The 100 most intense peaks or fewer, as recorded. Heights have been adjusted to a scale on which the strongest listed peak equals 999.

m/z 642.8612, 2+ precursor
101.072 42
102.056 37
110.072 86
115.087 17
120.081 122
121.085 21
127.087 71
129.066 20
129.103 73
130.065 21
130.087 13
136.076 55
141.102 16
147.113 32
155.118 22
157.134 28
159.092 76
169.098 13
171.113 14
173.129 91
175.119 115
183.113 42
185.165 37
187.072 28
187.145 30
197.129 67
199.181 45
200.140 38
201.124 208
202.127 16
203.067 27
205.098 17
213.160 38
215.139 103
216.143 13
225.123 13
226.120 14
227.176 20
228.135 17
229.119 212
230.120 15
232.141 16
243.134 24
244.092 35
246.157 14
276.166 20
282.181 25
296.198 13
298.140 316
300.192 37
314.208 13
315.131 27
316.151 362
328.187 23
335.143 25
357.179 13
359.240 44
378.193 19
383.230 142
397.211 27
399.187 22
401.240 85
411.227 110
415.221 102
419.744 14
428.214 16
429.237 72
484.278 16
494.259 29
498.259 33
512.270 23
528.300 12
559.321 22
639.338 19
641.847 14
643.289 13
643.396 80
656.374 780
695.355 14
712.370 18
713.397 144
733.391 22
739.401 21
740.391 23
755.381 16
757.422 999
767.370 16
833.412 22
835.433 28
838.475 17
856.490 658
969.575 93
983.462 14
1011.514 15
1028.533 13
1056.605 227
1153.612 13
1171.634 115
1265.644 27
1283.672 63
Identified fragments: Imm-E (102.056), internal PA-28 (141.102), internal PA (169.098), y1 (175.119), internal LV-28 (185.165), a2 (201.124), a2 13C (202.127), internal DS (203.067), internal LV (213.160), internal EL-28 (215.139), internal EL-28 13C (216.143), internal EL-18 (225.123), b2 (229.119), b2 13C (230.120), internal EL (243.134), y2 (246.157), internal SLV-18 (282.181), internal LVT-18 (296.198), b3-18 (298.140), internal SLV (300.192), internal LVT (314.208), b3 (316.151), y3 (359.240), internal TPAE (399.187), a4 (401.240), b4-18 (411.227), internal DSLV (415.221), y8-18^2+ (419.744), b4 (429.237), b5 (528.300), y5 (559.321), y6 (656.374), y7-17 (740.391), y7 (757.422), y8-18 (838.475), y8 (856.490), y9 (969.575), y10 (1056.605), y11 (1171.634)
First choice: IDSLVTPAELAR
Certainty: confident
Mods: none
Formula: C56H97N15O19
Precursor mass error: -0.5 ppm
Explained intensity: 70%
From protein: Phospho-2-dehydro-3-deoxyheptonate aldolase (aroH, A0A7H8UHS4)
Position in protein: 12-23
Protein's organism: Enterobacter cloacae
Precursor neutral mass: 1283.708 Da
Order not fixed by the main ion series: A8-E9

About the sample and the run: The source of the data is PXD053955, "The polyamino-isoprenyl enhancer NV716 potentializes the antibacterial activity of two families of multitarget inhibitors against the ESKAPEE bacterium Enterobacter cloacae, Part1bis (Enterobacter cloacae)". The sample comes from Enterobacter cloacae. Conditions of this sample: strain: ATCC 23355; material: cell lysate; extract: streptavidin enrichment of click-labelled proteins. The proteins had been digested by trypsin. These spectra were measured on Q Exactive Plus. The peak lists were processed by MaxQuant, which moves fragments of known charge to their 1+ m/z.